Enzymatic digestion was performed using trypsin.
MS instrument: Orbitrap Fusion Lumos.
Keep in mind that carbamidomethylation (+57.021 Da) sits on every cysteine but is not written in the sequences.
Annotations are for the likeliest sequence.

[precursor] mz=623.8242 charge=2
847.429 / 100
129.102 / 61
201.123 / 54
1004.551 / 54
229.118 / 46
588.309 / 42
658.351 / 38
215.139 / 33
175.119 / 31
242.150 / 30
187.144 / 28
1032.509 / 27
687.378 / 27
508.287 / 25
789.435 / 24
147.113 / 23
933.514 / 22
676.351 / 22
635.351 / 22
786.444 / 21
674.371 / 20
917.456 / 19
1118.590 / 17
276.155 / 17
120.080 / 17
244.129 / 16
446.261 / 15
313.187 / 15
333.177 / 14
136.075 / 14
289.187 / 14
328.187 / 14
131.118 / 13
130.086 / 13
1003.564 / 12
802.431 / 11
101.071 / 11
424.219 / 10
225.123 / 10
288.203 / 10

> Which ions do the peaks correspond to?
y7 = 847.429; b2 = 215.139; y1 = 175.119; a2 = 187.144; y9 = 1032.509; y5 = 635.351; Imm-F = 120.080; Imm-Q = 101.071; y7++ = 424.219; y2 = 288.203

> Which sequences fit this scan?
ITGQPDFAEIR
P(correct): 99%
Next best: none close